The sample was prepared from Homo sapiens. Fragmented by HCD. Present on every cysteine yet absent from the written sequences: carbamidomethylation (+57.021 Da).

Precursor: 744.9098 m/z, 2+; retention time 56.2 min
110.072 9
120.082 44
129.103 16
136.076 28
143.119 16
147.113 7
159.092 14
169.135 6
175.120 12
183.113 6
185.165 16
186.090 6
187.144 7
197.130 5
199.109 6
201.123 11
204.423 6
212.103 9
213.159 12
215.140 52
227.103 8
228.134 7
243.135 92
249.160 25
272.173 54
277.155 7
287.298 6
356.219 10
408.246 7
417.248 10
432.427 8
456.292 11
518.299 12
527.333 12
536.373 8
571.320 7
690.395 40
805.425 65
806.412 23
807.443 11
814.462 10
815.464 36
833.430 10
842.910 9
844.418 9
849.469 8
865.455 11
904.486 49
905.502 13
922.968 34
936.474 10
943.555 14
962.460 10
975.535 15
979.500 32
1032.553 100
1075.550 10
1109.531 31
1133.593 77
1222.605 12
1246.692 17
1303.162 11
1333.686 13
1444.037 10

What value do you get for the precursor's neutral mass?
1487.805 Da, i.e. (m/z − 1.00728) × 2.

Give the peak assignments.
175.12: y1
272.17: y2
456.29: y4
527.33: y5
690.40: y6
805.43: y7
904.49: y8
975.54: y9
1032.55: y10
1133.59: y11
1246.69: y12
243.14: b2
356.22: b3
215.14: a2
228.13: int(GAV)
136.08: imm Y

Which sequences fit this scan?
#1 LELTGAVDYAAIPR (prob. 99%)

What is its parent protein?
Paraneoplastic antigen Ma1 (PNMA1, Q8ND90), residues 66 to 79.

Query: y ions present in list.
y1, y2, y4, y5, y6, y7, y8, y9, y10, y11 and y12.

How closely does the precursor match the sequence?
Theory gives m/z 744.9065; the error is then +4.5 ppm.